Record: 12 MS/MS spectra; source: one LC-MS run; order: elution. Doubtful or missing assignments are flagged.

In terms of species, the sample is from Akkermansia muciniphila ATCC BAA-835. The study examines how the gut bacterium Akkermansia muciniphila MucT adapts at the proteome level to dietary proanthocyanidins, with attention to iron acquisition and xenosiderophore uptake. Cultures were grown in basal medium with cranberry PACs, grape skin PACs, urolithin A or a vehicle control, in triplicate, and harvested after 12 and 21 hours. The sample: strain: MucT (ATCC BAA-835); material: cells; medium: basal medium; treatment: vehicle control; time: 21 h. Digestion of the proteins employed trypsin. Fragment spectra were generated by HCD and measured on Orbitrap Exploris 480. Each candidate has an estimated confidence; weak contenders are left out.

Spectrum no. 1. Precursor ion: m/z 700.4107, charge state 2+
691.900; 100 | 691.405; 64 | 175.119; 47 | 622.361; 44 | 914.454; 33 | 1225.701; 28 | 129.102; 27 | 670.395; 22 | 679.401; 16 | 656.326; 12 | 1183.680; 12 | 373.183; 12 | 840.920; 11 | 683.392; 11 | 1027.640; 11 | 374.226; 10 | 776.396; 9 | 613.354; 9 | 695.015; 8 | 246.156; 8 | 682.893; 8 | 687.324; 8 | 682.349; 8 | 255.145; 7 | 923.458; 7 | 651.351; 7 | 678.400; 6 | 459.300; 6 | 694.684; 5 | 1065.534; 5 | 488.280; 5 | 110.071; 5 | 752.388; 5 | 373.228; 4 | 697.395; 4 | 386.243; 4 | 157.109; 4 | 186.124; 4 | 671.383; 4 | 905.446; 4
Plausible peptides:
1) RTDKVNELLRR [90%]
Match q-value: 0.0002; Measured neutral mass: 1398.807 Da
Ions assigned:
- precursor-NH3 2+, 691.900
- precursor-H2O 2+, 691.405
- y1, 175.119
- y10 2+, 622.361
- b10, 1225.701
- b3, 373.183
- y8, 1027.640
- b10 2+, 613.354
- y1-H2O, 157.109

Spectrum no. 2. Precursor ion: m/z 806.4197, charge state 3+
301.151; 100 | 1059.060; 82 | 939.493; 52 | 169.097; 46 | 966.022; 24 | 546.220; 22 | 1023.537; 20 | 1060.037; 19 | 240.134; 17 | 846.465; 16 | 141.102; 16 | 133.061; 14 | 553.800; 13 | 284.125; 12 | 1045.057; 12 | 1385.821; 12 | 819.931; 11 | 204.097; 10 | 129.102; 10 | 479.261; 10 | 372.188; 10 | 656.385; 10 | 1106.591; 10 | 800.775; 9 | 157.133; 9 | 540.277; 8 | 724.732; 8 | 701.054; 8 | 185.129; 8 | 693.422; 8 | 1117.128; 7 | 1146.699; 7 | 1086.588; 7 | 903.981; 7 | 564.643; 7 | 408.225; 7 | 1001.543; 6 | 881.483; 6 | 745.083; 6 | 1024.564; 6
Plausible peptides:
1) DAPEGFDPSKKKAPAVPAAPAAPAN [90%]
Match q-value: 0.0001; Measured neutral mass: 2416.237 Da
Ions assigned:
- y3, 301.151
- b22 2+, 1059.060
- b19 2+, 939.493
- int(AP), 169.097
- y20-NH3 2+, 966.022
- int(PEGFD), 546.220
- b21 2+, 1023.537
- int(APA), 240.134
- int(AP-CO), 141.102
- y1, 133.061
- b3, 284.125
- b16 2+, 819.931
- y2, 204.097
- int(PAAPAA), 479.261
- y4, 372.188
- y6, 540.277
- b18 2+, 903.981
- int(PAAPA), 408.225

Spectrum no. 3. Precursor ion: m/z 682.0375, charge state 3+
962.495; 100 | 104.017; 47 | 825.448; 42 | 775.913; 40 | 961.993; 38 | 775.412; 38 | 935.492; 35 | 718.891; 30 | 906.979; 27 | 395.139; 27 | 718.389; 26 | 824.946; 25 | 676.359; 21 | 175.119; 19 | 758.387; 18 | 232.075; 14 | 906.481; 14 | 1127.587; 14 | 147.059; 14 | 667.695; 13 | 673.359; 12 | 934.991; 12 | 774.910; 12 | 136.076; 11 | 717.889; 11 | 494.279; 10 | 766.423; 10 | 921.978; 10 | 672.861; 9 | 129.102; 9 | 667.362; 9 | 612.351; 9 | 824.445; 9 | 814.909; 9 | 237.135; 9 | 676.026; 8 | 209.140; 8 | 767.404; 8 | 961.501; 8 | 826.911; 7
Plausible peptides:
1) LATLAMRGNETFRHAVTR [60%]
Measured neutral mass: 2043.091 Da
Ions assigned:
- b17 2+, 935.492
- precursor-NH3 3+, 676.359
- y1, 175.119
- y8 2+, 494.279
- y16-NH3 2+, 921.978
- y14-NH3 2+, 814.909
- precursor-H2O 3+, 676.026
- b15-NH3 2+, 826.911

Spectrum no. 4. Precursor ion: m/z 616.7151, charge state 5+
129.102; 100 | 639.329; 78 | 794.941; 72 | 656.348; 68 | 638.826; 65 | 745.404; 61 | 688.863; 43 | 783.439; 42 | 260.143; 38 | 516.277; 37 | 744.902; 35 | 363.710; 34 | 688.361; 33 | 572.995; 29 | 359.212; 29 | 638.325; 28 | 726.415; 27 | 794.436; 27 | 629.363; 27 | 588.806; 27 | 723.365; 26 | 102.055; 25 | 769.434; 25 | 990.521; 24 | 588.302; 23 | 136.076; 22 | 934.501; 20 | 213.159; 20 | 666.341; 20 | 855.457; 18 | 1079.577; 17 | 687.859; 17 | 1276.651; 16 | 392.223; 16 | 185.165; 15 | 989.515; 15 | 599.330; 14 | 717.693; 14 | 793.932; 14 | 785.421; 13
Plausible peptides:
1) VVRPVTEKDREVWDTGENGEGPLSQGPK [90%]
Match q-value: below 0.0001; Measured neutral mass: 3078.539 Da
Ions assigned:
- y1-H2O, 129.102
- y8, 783.439
- y5, 516.277
- y7 2+, 363.710
- y7, 726.415
- y6, 629.363
- b19 3+, 723.365
- imm E, 102.055
- b16 2+, 934.501
- b17 3+, 666.341
- b14 2+, 855.457
- y8 2+, 392.223
Probably mixed in: MKVLVTGGAGYIGSHTVR, charge 3, m/z 616.01; its peaks: b2 260.143, b3 359.212, y5 599.330, y6 656.348, y7 769.434, y9 989.515

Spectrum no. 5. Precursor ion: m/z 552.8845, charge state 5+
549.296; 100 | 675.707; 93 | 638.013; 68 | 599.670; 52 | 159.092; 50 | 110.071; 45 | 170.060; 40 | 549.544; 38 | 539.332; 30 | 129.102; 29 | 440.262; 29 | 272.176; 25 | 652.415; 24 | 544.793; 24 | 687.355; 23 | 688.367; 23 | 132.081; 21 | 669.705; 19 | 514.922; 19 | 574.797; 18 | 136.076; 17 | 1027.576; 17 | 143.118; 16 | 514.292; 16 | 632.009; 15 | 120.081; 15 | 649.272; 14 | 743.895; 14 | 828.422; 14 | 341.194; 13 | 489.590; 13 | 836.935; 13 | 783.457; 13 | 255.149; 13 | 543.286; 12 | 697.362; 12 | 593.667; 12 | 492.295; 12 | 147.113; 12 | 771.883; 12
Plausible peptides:
1) AVDKSVPEYKNPFHPSTYAHFVAR [60%]
Measured neutral mass: 2759.386 Da
Ions assigned:
- imm H, 110.071
- y10 2+, 574.797
- imm Y, 136.076
- a2, 143.118
- imm F, 120.081
- y4, 492.295
Probably mixed in: WLDQRDKNKPFMLVVGHK, charge 4, m/z 553.55; its peaks: y1 147.113, y3 341.194, y4 440.262, y5 539.332, y6 652.415, y7 783.457, y9 1027.576

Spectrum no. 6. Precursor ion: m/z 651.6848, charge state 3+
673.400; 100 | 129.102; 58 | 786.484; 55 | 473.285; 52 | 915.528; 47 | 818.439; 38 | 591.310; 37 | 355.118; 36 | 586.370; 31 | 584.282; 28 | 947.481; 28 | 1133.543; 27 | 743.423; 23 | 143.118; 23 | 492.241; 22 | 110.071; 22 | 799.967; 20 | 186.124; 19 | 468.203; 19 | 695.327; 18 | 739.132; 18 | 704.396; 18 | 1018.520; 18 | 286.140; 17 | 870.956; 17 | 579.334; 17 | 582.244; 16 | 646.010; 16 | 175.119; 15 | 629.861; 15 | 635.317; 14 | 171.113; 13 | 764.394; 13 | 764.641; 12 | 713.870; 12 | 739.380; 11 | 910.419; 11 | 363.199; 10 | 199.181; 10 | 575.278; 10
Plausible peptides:
1) NCHINIGTGKEISIGGLAR [99%]
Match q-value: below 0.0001; Measured neutral mass: 1952.033 Da
Ions assigned:
- y7, 673.400
- y8, 786.484
- y5, 473.285
- y9, 915.528
- b3, 355.118
- y6, 586.370
- b11 2+, 584.282
- y15 2+, 743.423
- imm H, 110.071
- y16 2+, 799.967
- int(GK), 186.124
- b4, 468.203
- b6, 695.327
- y17 3+, 579.334
- b5, 582.244
- precursor-NH3 3+, 646.010
- y1, 175.119
- y13 2+, 629.861
- b9, 910.419
- b11-H2O 2+, 575.278
Probably mixed in: GLDAENLVESTR, charge 2, m/z 652.33; its peaks: b2 171.113, b3 286.140, y3 363.199, y4 492.241, y5 591.310, y6 704.396, y7 818.439, y8 947.481, y9 1018.520, y10 1133.543

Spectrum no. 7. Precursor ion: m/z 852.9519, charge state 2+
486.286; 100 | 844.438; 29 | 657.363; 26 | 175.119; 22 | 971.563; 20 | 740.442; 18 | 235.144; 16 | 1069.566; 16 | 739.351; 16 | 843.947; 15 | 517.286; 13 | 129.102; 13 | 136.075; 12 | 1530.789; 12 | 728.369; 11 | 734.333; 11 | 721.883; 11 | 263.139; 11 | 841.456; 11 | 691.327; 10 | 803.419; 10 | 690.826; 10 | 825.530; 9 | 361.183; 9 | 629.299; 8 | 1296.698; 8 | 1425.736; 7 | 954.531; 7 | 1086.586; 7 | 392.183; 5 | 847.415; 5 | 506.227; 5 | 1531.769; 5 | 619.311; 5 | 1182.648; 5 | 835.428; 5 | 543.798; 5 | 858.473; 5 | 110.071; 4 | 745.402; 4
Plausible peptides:
1) VYENLDLLVERGER [99%]
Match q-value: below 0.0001; Measured neutral mass: 1703.889 Da
Ions assigned:
- y8 2+, 486.286
- precursor-NH3 2+, 844.438
- y11 2+, 657.363
- y1, 175.119
- y8, 971.563
- a2, 235.144
- y9-NH3, 1069.566
- precursor-H2O 2+, 843.947
- y4, 517.286
- imm Y, 136.075
- b13, 1530.789
- y6-NH3, 728.369
- b6, 734.333
- y12 2+, 721.883
- b2, 263.139
- y7-NH3, 841.456
- y13 2+, 803.419
- y3, 361.183
- y5-NH3, 629.299
- y11-NH3, 1296.698
- y12-NH3, 1425.736
- y8-NH3, 954.531
- y9, 1086.586
- b3, 392.183
- b7, 847.415
- b4, 506.227
- b5, 619.311
- y10-NH3, 1182.648
- y9 2+, 543.798
- y7, 858.473
- y6, 745.402

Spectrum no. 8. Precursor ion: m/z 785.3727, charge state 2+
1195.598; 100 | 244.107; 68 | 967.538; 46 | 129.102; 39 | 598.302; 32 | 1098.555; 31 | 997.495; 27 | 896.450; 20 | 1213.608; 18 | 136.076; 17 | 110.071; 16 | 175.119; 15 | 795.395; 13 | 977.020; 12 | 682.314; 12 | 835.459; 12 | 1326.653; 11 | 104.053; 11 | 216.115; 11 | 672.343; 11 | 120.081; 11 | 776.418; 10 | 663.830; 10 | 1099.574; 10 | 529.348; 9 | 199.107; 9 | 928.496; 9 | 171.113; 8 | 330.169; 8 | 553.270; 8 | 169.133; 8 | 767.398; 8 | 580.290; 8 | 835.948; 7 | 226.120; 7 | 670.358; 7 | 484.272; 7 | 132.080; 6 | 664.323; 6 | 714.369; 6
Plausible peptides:
1) GWMPTTTLEQSYR [99%]
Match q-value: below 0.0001; Measured neutral mass: 1568.731 Da
Ions assigned:
- y10, 1195.598
- b2, 244.107
- y10 2+, 598.302
- y9, 1098.555
- y8, 997.495
- y7, 896.450
- imm Y, 136.076
- y1, 175.119
- y6, 795.395
- y5, 682.314
- y11, 1326.653
- imm M, 104.053
- a2, 216.115
- y11 2+, 663.830
- int(PT), 199.107
- int(PT-CO), 171.113
- y4, 553.270

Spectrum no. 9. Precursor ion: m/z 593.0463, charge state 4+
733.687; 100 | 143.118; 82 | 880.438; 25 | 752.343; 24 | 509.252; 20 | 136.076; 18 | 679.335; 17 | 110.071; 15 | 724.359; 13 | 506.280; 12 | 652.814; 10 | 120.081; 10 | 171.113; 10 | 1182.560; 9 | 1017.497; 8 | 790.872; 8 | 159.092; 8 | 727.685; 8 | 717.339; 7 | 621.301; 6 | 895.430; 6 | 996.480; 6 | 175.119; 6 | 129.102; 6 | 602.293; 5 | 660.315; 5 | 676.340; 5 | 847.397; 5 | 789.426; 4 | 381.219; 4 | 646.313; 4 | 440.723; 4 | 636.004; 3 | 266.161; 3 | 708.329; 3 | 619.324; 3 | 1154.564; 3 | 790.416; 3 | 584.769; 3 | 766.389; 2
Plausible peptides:
1) GIYGREIFETWHKMDSMIR [99%]
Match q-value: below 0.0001; Measured neutral mass: 2368.156 Da
Ions assigned:
- y17 3+, 733.687
- a2, 143.118
- y7, 880.438
- y6, 752.343
- y8 2+, 509.252
- imm Y, 136.076
- y16 3+, 679.335
- imm H, 110.071
- y4, 506.280
- y10 2+, 652.814
- imm F, 120.081
- b2, 171.113
- y8, 1017.497
- y12 2+, 790.872
- imm W, 159.092
- y11 2+, 717.339
- y5, 621.301
- y1, 175.119
- y9 2+, 602.293
- b6, 676.340
- b7, 789.426
- y7 2+, 440.723
- int(HK), 266.161
- y11-H2O 2+, 708.329

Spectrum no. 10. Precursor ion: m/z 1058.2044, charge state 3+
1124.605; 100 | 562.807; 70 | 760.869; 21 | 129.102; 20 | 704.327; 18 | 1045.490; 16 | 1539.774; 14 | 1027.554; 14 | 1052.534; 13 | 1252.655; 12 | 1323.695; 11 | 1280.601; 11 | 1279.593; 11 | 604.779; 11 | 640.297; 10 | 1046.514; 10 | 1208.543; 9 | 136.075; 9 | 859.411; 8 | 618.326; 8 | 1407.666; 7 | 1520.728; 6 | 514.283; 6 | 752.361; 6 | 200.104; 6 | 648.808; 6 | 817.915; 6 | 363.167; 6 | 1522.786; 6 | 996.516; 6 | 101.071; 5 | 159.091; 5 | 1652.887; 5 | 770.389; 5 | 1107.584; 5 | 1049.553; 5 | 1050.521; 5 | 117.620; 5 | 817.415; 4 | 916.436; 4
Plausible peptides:
1) KLGSNNACAWYAQLISEAQPPQEQELRK [90%]
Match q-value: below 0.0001; Measured neutral mass: 3171.591 Da
Ions assigned:
- y9, 1124.605
- y9 2+, 562.807
- b14 2+, 760.869
- y1-H2O, 129.102
- b13 2+, 704.327
- b10, 1045.490
- y13, 1539.774
- y8, 1027.554
- precursor-NH3 3+, 1052.534
- y10, 1252.655
- y11, 1323.695
- b12 M+1, 1280.601
- b12, 1279.593
- b11 2+, 604.779
- b12 2+, 640.297
- b11, 1208.543
- imm Y, 136.075
- b9, 859.411
- y10-NH3 2+, 618.326
- b13, 1407.666
- b14, 1520.728
- y8 2+, 514.283
- b14-NH3 2+, 752.361
- int(AQ), 200.104
- b15 2+ M+1, 817.915
- int(YAQ), 363.167
- imm Q, 101.071
- imm W, 159.091
- y13 2+, 770.389
- y9-NH3, 1107.584
- b15 2+, 817.415
- b17-H2O 2+, 916.436

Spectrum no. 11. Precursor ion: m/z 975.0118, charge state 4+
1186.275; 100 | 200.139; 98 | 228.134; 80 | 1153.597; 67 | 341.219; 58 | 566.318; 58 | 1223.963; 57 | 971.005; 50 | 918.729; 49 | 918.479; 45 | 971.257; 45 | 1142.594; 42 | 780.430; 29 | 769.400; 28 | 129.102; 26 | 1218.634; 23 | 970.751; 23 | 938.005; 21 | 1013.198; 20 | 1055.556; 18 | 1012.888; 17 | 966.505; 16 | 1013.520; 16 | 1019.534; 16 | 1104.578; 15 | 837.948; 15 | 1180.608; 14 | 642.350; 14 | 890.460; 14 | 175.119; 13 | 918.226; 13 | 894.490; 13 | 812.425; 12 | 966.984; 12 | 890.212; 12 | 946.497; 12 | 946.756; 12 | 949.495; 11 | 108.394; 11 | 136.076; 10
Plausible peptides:
1) NLIMNFQGLRFEKPGNYSIDLTVDGELASRVPFR [90%]
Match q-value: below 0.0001; Measured neutral mass: 3896.018 Da
Ions assigned:
- y31 3+, 1186.275
- a2, 200.139
- b2, 228.134
- y21 2+, 1153.597
- b3, 341.219
- y10 2+, 566.318
- y32 3+, 1223.963
- precursor-NH3 4+ M+1, 971.005
- y32 4+ M+2, 918.729
- y32 4+ M+1, 918.479
- precursor-NH3 4+ M+2, 971.257
- y30 3+, 1142.594
- y14 2+, 780.430
- y21 3+, 769.400
- precursor-NH3 4+, 970.751
- y17 2+, 938.005
- y28 3+, 1055.556
- b9-H2O, 1013.520
- y18 2+, 1019.534
- y29 3+, 1104.578
- y15 2+, 837.948
- y1, 175.119
- y32 4+, 918.226
- y16 2+, 894.490
- y33 4+, 946.497
- imm Y, 136.076

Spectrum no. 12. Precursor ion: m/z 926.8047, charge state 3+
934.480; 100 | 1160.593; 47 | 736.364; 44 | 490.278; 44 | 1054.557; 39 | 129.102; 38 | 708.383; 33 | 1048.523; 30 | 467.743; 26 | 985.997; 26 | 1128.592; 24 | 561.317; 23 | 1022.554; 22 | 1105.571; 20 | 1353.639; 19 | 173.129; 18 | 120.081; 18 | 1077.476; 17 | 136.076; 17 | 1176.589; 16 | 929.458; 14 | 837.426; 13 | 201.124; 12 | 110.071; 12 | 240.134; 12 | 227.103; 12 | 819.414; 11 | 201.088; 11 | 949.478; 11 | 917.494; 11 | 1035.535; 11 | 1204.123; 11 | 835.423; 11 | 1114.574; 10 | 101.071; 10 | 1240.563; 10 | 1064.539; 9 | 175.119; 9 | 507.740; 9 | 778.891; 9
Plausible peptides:
1) SLGNSPDPLDLIANYGADGLRFGLM[+15.9949]R [90%]
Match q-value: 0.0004; Measured neutral mass: 2777.392 Da
Ions assigned:
- y21 2+, 1160.593
- y19 2+, 1054.557
- y21-CH4SO 2+, 1128.592
- y19-CH4SO 2+, 1022.554
- a2, 173.129
- imm F, 120.081
- imm Y, 136.076
- b2, 201.124
- b3-H2O, 240.134
- y17 2+, 949.478
- y22 2+, 1204.123
- y15 2+, 835.423
- y1, 175.119
- y14 2+, 778.891
Probably mixed in: TDSRYLPEDYLGKVYGIVGTVAEQNPEFAPFAR, charge 4, m/z 926.47; its peaks: y4 490.278, y5 561.317, y6 708.383, b6 736.364, y7 837.426, y8 934.480, y9 1048.523, y10 1176.589, b11 1353.639